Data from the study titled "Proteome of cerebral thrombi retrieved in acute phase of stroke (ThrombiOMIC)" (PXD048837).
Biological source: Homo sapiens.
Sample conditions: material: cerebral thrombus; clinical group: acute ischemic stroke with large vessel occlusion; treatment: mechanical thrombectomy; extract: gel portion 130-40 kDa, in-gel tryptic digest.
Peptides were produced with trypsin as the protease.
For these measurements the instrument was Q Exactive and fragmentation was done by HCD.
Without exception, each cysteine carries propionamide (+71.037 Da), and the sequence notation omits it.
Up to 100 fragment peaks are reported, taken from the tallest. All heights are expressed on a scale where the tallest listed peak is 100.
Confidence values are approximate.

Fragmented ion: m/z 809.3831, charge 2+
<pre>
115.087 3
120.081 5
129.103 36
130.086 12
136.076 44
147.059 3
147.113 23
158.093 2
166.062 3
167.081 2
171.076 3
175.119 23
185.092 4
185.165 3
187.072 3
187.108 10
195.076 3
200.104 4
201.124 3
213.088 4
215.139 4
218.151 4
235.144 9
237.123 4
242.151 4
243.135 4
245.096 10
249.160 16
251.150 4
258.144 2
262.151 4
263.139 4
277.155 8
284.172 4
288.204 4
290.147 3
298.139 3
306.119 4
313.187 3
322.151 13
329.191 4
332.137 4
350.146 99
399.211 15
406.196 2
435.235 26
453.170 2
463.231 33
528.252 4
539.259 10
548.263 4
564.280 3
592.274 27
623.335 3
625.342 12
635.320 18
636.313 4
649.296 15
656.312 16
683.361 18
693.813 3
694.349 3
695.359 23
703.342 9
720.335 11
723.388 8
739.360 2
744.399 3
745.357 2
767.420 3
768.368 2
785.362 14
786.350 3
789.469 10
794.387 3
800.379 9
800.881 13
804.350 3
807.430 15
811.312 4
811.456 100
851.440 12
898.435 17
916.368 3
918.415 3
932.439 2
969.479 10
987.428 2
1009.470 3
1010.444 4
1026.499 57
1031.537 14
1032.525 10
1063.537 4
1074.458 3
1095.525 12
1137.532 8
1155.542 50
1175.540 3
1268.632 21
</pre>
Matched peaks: y1 +R 175.119 | y2 +S 262.151 | y3 +H 399.211 | y4 +E 528.252 | y5 +Q 656.312 | y6 +E 785.362 | y7 +L 898.435 | y8 +A 969.479 | y9 +G 1026.499 | y10 +E 1155.542 | y11 +L 1268.632 | y12²⁺ +H 703.342 | b2 +[Gln->pyro-Glu]-QT 213.088 | b3 +H 350.146 | b4 +L 463.231 | b5 +E 592.274 | b6 +G 649.296 | b7 +A 720.335 | y1-NH3 158.093 | y9-NH3 1009.470 | y10-H2O 1137.532 | y12-H2O²⁺ 694.349 | y13-NH3²⁺ 745.357 | b2-H2O 195.076 | b3-H2O 332.137 | a2 185.092 | a3 322.151 | a4 435.235 | a5 564.280 | p-H2O²⁺ 800.379 | p-NH3²⁺ 800.881 | internal EG 187.072 | internal LE-CO 215.139 | internal GAL 242.151 | internal LE 243.135 | internal HL 251.150
Possible peptides:
1) [Gln->pyro-Glu]-QTHLEGALEQEHSR [almost certain]
Modified residues: cyclisation to pyroglutamate on the N-terminus
Formula: C67H104N22O25
Precursor mass error: -1.6 ppm
Matched intensity: 49%
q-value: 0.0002
Protein match: Multimerin-1 (MMRN1, Q13201)
Position in protein: 485-498
Taxon: Homo sapiens
Stretches of unproven order: Q1-T2